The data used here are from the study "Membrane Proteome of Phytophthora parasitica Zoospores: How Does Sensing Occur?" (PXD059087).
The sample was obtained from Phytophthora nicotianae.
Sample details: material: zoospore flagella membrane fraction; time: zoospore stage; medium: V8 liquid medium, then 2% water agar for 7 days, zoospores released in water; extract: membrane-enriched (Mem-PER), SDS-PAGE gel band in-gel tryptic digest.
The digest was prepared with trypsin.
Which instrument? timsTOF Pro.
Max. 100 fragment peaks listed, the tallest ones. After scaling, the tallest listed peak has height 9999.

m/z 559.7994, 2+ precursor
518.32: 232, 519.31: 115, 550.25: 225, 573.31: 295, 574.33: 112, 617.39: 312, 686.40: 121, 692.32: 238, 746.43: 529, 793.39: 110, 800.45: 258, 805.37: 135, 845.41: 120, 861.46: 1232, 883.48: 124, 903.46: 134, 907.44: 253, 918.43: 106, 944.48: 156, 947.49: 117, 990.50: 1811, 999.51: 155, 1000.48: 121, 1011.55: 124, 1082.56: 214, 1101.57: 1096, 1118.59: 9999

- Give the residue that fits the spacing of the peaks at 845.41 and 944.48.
  Gap of 99.07 observed, consistent with residue mass 99.07 for valine (V).

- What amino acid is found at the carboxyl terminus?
  The residue is arginine (R).

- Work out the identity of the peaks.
    518.32 y4
  617.39 y5
  746.43 y6
  845.41 b7
  861.46 y7
  944.48 b8
  990.50 y8
  1118.59 precursor

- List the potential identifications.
  KEDEVMIVR (99%)

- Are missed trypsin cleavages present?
  1 (after K1).